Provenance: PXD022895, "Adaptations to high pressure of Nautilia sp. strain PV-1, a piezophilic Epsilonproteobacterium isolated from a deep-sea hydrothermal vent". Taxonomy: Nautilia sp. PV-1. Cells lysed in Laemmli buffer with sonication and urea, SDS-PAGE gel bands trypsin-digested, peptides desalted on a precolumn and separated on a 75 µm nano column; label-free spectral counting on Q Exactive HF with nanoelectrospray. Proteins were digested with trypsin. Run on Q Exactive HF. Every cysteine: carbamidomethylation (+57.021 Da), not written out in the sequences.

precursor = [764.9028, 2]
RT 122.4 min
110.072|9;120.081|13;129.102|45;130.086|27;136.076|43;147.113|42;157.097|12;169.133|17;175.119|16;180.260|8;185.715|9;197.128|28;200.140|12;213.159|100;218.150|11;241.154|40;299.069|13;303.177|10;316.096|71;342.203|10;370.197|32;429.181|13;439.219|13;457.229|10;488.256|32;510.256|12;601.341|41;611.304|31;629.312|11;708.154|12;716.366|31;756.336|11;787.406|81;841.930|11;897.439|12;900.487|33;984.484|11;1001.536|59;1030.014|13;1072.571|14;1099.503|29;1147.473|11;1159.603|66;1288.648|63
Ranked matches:
  [Delta:H(2)C(2)]-TLESATLADLGQAGR (confidence 70%)
Peak identities:
y1+: 175.119
y3+: 303.177
y5+: 488.256
y6+: 601.341
y7+: 716.366
y8+: 787.406
y9+: 900.487
y10+: 1001.536
y11+: 1072.571
y12+: 1159.603
y13+: 1288.648
b2+: 241.154
b3+: 370.197
b4+: 457.229
b6+: 629.312
b4-H2O+: 439.219
b5-H2O+: 510.256
b6-H2O+: 611.304
a2+: 213.159
a3+: 342.203